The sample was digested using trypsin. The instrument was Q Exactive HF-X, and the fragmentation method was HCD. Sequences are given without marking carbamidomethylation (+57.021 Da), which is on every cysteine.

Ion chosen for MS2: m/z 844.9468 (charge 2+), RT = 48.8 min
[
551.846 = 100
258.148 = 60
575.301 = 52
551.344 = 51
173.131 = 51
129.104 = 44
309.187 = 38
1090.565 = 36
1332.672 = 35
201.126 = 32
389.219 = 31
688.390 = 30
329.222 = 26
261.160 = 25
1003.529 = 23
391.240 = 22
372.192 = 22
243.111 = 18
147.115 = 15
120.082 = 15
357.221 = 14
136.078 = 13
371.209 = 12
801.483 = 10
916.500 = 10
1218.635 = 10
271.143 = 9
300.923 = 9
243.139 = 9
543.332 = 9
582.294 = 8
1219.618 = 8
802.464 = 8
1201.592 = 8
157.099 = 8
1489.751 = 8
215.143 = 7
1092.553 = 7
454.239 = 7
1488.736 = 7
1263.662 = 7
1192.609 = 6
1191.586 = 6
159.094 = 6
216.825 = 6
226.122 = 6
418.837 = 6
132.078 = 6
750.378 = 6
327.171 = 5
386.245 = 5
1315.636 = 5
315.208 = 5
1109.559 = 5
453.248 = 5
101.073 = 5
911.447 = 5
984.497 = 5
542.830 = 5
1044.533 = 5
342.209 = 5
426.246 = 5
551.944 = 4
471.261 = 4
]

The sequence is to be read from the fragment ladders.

Precursor record: m/z 844.9468 | charge 2+ | neutral mass 1687.879 Da.

Beginning at water plus a proton (19.018), read the y ions from the C-terminus:
y1 147.115: +128.097 = K
y2 261.160: +114.045 = N
y3 389.219: +128.059 = Q
y4 575.301: +186.082 = W
y5 688.390: +113.089 = L/I
y7 916.500: +228.110 = maybe D + L/I, or E + V, or M + P; order not shown
y8 1003.529: +87.029 = S
y9 1090.565: +87.036 = S
y10 1218.635: +128.070 = Q
y11 1332.672: +114.037 = N
MH+ - last y ion: 356.21 = residues left unassigned

b series, N-terminal end first, starting from the mass of a proton (1.007):
b2 201.126: +200.119 = maybe L/I + S, or T + V; order not shown
b3 258.148: +57.022 = G
b4 357.221: +99.073 = V
b5 471.261: +114.040 = N

These steps get as far as (200.119 Da)GVNQSS(228.110 Da)LWQNK, leaving the gaps open. Any L could be I.

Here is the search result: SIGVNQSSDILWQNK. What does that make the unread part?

SI weighs 200.116, for the gap of 200.119.
DI weighs 228.111, for the gap of 228.110.
Its calculated mass is 1687.853 Da, and the precursor gives 1687.879.

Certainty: confident, 99%
Assignments:
* 101.073 = imm(Q)
* 129.104 = y1-H2O
* 147.115 = y1
* 157.099 = int GV
* 159.094 = imm(W)
* 173.131 = a2
* 201.126 = b2
* 243.111 = int NQ
* 258.148 = b3
* 261.160 = y2
* 271.143 = int GVN
* 329.222 = a4
* 342.209 = int DIL
* 357.221 = b4
* 371.209 = y3-H2O
* 372.192 = y3-NH3
* 389.219 = y3
* 453.248 = b5-H2O
* 454.239 = b5-NH3
* 471.261 = b5
* 575.301 = y4
* 582.294 = b6-NH3
* 688.390 = y5
* 916.500 = y7
* 1003.529 = y8
* 1090.565 = y9
* 1201.592 = y10-NH3
* 1218.635 = y10
* 1315.636 = y11-NH3
* 1332.672 = y11